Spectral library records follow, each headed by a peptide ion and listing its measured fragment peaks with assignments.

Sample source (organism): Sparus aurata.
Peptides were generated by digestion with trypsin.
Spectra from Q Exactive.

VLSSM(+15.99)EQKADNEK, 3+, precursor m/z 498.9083
110.499: 150
129.103: 476 = y1-H2O
130.087: 153 = y1-NH3
138.056: 265
141.089: 93
144.325: 124
145.522: 102
147.077: 89
147.114: 238 = y1
155.082: 117
175.120: 87
185.166: 999 = a2
213.161: 212 = b2
232.417: 83
241.902: 86
258.146: 189 = y2-H2O
282.884: 119
390.200: 207 = y3
400.233: 176
433.743: 100
474.896: 108
505.233: 131 = y4
519.278: 94
523.255: 93
566.770: 144
576.267: 299 = y5
609.789: 241
622.209: 101
637.766: 114
642.287: 525
666.831: 96
698.829: 139
704.356: 158 = y6
711.397: 131
736.993: 140
836.128: 110
912.006: 112
961.461: 127 = y8
Estimated confidence: confident

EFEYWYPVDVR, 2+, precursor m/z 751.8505
120.081: 303 = F immonium
121.042: 115
124.180: 111
126.780: 102
129.102: 125
136.076: 999 = Y immonium
144.319: 122
158.840: 125
196.437: 136
231.113: 299
241.987: 137
243.404: 107
249.123: 251 = a2
249.159: 500
268.051: 121
274.187: 639 = y2
277.117: 190 = b2
277.153: 227
406.197: 210
441.979: 182
528.002: 132
585.336: 840 = y5
624.418: 127
660.834: 127
743.853: 127
748.397: 409 = y6
754.497: 134
756.370: 129
795.317: 125
865.025: 120
870.415: 209
934.471: 500 = y7
1048.349: 159
1057.225: 141
1098.560: 165
Estimated confidence: confident

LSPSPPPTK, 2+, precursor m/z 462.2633
70.065: 428 = P immonium
70.721: 13
72.081: 65
73.047: 46
74.060: 31 = T immonium
84.044: 67
84.081: 57 = K-NH3 immonium
86.096: 332 = L/I immonium
87.055: 10
87.310: 14
91.057: 204
92.611: 12
92.614: 10
101.071: 27
102.055: 53
110.071: 26
110.501: 11
115.086: 18
125.106: 12
126.054: 18
128.106: 11
129.101: 61 = y1-H2O
130.085: 56 = y1-NH3
139.085: 11
143.117: 15
144.328: 11
145.096: 19
147.112: 68 = y1
149.044: 27
155.080: 19
155.117: 15
157.096: 169
159.075: 11
167.054: 164
167.080: 52
168.054: 11
171.112: 12
173.091: 36
173.127: 154 = a2
175.118: 61
183.075: 18
185.091: 255
185.163: 26
187.143: 22
195.075: 63
195.111: 12
196.059: 17
196.448: 17
199.106: 14
201.122: 119 = b2
213.086: 21
215.137: 11
223.062: 28
225.041: 43
240.133: 10
258.143: 14
259.072: 41
264.132: 17 = int(PSP-H2O)
270.161: 112 = y5 2+
272.170: 26
274.185: 90
276.153: 21
282.143: 12 = int(PSP)
282.886: 13
284.680: 25
299.060: 17
304.671: 20 = y6-H2O 2+
313.676: 11 = y6 2+
341.014: 68
342.994: 16
345.210: 40 = y3
353.198: 22 = y7-H2O 2+
359.025: 999
362.202: 360 = y7 2+
374.098: 13
393.211: 12 = int(PPPT)
405.718: 15 = y8 2+
411.196: 13
411.220: 18
420.705: 26
429.085: 300
442.012: 17
442.262: 125 = y4
445.114: 29
447.095: 15
459.262: 18
471.298: 10
486.262: 30
521.304: 22 = y5-H2O
539.314: 385 = y5
568.352: 21
581.224: 10
626.346: 91 = y6
636.327: 17
645.336: 24
712.403: 11
723.399: 69 = y7
785.801: 16
Estimated confidence: confident